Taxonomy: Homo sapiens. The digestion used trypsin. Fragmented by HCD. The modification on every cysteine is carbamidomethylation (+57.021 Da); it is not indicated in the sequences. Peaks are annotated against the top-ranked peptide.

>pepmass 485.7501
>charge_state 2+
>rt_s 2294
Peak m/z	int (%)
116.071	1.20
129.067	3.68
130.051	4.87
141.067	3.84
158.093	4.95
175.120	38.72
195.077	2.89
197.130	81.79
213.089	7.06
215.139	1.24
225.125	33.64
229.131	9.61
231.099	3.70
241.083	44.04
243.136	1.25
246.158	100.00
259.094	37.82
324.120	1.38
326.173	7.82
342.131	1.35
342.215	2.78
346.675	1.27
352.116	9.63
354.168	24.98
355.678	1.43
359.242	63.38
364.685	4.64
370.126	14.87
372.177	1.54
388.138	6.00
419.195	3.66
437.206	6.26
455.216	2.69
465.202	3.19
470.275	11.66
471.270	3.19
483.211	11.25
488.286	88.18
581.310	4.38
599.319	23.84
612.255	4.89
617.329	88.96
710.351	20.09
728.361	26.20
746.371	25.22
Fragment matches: 175.120 = y_1 +R, 246.158 = y_2 +A, 359.242 = y_3 +I, 488.286 = y_4 +E, 617.329 = y_5 +E, 746.371 = y_6 +E, 225.125 = b_2 +[Gln->pyro-Glu]-QL, 354.168 = b_3 +E, 483.211 = b_4 +E, 612.255 = b_5 +E, 158.093 = y_1-NH3, 229.131 = y_2-NH3, 342.215 = y_3-NH3, 470.275 = y_4-H2O, 599.319 = y_5-H2O, 728.361 = y_6-H2O, 364.685 = y_6-H2O²⁺, 465.202 = b_4-H2O, 197.130 = a_2, 326.173 = a_3, 455.216 = a_4, 215.139 = internal-LE-CO, 231.099 = internal-EE-CO, 241.083 = internal-EE-H2O, 243.136 = internal-LE, 259.094 = internal-EE, 370.126 = internal-EEE-H2O, 372.177 = internal-LEE, 388.138 = internal-EEE
Call: [Gln->pyro-Glu]-QLEEEIAR - 0.99
Theoretical neutral mass: 969.4767 Da
Precursor mass error: +9.2 ppm
Matched intensity: 91%
Protein's organism: Homo sapiens